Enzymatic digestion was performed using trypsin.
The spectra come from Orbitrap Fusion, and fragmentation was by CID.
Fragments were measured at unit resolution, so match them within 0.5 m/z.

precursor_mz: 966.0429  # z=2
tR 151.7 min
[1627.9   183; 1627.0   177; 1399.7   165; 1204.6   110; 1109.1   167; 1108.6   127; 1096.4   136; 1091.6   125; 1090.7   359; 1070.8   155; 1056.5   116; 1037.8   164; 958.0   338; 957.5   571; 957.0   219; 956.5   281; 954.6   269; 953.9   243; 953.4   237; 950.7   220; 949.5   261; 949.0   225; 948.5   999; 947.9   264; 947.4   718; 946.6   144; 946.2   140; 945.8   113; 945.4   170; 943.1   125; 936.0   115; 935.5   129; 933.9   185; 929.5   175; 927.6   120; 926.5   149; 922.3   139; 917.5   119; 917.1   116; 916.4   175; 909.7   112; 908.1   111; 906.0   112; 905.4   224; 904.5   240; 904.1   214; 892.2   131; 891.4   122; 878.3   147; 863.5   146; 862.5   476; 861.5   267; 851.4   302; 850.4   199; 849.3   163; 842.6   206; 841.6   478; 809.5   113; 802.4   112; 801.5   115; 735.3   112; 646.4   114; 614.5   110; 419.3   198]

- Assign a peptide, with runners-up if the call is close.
  [iTRAQ8plex]-NLNSEIDNILVNLR
Conf.: confident, 99%

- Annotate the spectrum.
  y5 614.5
y7 841.6
y8 956.5
y12 1399.7
b1 419.3
b3 646.4
b5 862.5
b7 1090.7
b8 1204.6
b12-17 1627.0
parent-18(2+) 957.0
y7 13C 842.6
b5 13C 863.5
b7 13C 1091.6
b12-17 13C 1627.9

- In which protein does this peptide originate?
  Trifunctional enzyme subunit alpha, mitochondrial (Hadha, Q64428), residues 647 to 660.

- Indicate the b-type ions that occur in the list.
  b1, b3, b5, b7 and b8.

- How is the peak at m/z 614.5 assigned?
  m/z 614.5 is identified as y5, representing the last 5 residues (LVNLR), charge 1+.

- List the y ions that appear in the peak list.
  y5, y7, y8 and y12.